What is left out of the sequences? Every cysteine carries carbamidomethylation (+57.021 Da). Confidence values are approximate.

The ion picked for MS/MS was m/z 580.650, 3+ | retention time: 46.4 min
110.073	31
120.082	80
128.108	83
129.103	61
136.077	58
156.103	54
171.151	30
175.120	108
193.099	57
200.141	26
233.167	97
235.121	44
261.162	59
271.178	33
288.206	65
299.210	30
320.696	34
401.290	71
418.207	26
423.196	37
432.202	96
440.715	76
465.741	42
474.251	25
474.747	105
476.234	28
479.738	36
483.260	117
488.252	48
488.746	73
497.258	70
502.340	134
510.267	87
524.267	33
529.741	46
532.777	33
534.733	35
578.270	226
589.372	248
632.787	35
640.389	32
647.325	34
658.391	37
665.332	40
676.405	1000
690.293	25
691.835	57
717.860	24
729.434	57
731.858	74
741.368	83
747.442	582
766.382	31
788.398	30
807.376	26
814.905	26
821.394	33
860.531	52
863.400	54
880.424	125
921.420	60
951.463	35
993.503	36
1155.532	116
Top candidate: [+42.0106]-LKHEDTNLASSTIIR [0.50]; or [+42.0106]-LKHEDTNLASSTLLR [0.50]
I/L variants: identical fragment masses.
Peaks accounted for for the leading candidate: 110.073 is imm H | 128.108 is a1 | 156.103 is b1 | 175.120 is y1 | 271.178 is y2-NH3 | 288.206 is y2 | 401.290 is y3 | 432.202 is b7-NH3++ | 440.715 is b7++ | 488.252 is b8-H2O++ | 488.746 is b8-NH3++ | 497.258 is b8++ | 502.340 is y4 | 524.267 is b9-NH3++ | 532.777 is b9++ | 589.372 is y5 | 647.325 is b5-H2O | 658.391 is y6-H2O | 665.332 is b5 | 676.405 is y6 | 729.434 is y7-H2O | 747.442 is y7 | 766.382 is b6 | 860.531 is y8 | 863.400 is b7-NH3 | 880.424 is b7 | 993.503 is b8

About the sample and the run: In terms of species, the sample is from Homo sapiens. Peptides were produced with trypsin as the protease. Tandem mass spectra were obtained by HCD.